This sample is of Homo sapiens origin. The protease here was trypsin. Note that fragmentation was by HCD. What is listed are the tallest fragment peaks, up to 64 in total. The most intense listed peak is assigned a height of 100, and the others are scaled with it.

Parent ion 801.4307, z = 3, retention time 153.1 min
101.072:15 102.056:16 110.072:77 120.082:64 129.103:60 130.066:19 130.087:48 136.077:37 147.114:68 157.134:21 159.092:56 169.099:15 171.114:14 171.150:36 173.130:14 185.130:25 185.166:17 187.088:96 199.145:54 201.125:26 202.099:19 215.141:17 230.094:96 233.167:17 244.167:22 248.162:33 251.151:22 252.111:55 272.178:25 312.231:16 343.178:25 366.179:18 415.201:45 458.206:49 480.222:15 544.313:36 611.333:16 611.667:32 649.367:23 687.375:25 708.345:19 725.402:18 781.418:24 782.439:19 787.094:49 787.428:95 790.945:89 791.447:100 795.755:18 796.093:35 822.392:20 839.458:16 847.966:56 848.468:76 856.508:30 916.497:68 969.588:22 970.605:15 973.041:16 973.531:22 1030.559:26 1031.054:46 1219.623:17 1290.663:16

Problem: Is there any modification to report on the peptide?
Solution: Yes, it carries carbamylation on the N-terminus.

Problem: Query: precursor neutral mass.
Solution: The value is 2401.270 Da, the product of (m/z − 1.00728) and 3.

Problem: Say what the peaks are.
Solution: 147.11 [y_1 +K] | 248.16 [y_2 +T] | 544.31 [y_5 +PQA] | 856.51 [y_8 +GRV] | 969.59 [y_9 +I] | 790.95 [y_15++] | 847.97 [y_16++ +N] | 916.50 [y_17++ +H] | 973.04 [y_18++ +I] | 1030.56 [y_19++ +D] | 687.38 [y_19+++] | 230.09 [b_1 +[Carbamyl]-W] | 343.18 [b_2 +I] | 458.21 [b_3 +D] | 708.35 [b_5 +IH] | 822.39 [b_6 +N] | 129.10 [y_1-H2O] | 130.09 [y_1-NH3] | 782.44 [y_15-NH3++] | 839.46 [y_16-NH3++] | 202.10 [a_1] | 795.76 [precursor-NH3+++] | 366.18 [int(DIH)] | 480.22 [int(DIHN)] | 101.07 [Q immonium] | 102.06 [E immonium] | 110.07 [H immonium] | 159.09 [W immonium] | 791.45 [y_15++ M+1] | 796.09 [precursor-NH3+++ M+1] | 848.47 [y_16++ M+1] | 1031.05 [y_19++ M+1]

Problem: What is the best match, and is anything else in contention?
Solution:
1) [Carbamyl]-WIDIHNPATNEVIGRVPQATK	almost certain